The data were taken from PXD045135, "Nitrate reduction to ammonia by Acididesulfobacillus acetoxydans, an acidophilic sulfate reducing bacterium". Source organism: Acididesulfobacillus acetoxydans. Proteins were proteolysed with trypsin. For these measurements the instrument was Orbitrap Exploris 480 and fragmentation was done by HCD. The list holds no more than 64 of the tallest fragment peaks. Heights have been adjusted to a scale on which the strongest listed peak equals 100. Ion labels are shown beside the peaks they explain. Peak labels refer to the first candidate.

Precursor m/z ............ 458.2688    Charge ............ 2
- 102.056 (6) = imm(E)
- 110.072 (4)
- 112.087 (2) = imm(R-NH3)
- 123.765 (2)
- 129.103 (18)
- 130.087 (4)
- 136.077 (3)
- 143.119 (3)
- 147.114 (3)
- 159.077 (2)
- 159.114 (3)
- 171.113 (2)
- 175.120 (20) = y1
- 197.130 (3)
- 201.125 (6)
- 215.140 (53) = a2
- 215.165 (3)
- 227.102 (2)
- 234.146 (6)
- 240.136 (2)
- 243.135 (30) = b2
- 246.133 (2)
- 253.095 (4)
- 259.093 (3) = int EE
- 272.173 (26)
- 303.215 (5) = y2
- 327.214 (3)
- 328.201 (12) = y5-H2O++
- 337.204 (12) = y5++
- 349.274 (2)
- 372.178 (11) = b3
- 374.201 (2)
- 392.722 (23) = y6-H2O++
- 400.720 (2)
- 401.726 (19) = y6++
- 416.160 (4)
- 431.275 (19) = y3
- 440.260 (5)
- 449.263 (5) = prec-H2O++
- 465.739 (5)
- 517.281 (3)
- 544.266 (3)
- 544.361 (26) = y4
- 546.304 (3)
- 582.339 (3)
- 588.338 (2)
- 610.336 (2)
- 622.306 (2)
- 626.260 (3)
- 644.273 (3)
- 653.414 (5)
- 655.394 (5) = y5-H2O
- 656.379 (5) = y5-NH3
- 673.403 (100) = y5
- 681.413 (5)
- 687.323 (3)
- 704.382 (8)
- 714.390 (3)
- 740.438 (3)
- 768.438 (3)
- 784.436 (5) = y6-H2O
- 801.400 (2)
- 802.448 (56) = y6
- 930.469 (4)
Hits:
1. LEEIQKR | 0.99
Modifications: none
Elemental formula: C39H70N12O13
Mass error: +4.9 ppm
Protein match: BREX system P-loop protein BrxC (DEACI_0022, A0A8S0WR72)
Location: 557-563
Taxon: Acididesulfobacillus acetoxydans
Order not fixed by the main ion series: none